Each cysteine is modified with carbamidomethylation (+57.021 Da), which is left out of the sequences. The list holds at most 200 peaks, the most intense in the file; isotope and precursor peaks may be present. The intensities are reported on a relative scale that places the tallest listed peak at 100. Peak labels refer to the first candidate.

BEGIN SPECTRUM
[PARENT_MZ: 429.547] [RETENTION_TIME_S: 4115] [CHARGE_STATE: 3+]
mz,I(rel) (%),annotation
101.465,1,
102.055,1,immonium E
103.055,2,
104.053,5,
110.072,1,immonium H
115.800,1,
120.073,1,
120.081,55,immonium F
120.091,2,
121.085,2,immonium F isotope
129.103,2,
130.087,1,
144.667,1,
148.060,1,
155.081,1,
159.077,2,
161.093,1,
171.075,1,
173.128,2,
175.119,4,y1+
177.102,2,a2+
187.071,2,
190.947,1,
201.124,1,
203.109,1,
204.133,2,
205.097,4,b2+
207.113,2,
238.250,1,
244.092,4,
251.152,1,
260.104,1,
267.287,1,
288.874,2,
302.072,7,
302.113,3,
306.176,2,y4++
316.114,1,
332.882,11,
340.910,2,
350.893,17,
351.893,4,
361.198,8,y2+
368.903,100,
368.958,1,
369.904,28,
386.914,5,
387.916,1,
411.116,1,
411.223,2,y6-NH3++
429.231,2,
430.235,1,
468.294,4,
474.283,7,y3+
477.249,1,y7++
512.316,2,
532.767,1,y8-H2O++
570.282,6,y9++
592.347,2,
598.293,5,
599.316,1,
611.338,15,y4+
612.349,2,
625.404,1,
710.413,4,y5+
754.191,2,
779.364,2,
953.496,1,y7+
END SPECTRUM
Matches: {"FGEDQVHIWR": "99%"}
Modified residues: none | Elemental formula: C59H83N17O16 | Theoretical neutral mass: 1285.6204 Da | Bond coverage: 8 of 9 | Protein: 2,3-bisphosphoglycerate-dependent phosphoglycerate mutase (gpmA, A0A3S6QQX4) | Precursor neutral mass: 1285.619 Da

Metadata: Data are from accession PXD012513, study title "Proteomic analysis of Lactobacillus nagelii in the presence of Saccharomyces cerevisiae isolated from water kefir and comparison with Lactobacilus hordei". Conditions of this sample: organism: Liquorilactobacillus hordei; strain: TMW 1.1822; material: whole culture cells; treatment: none (single culture); time: 10 hour; medium: water kefir medium. Peptides were generated by digestion with trypsin. Spectra from Q Exactive HF, fragmentation method HCD.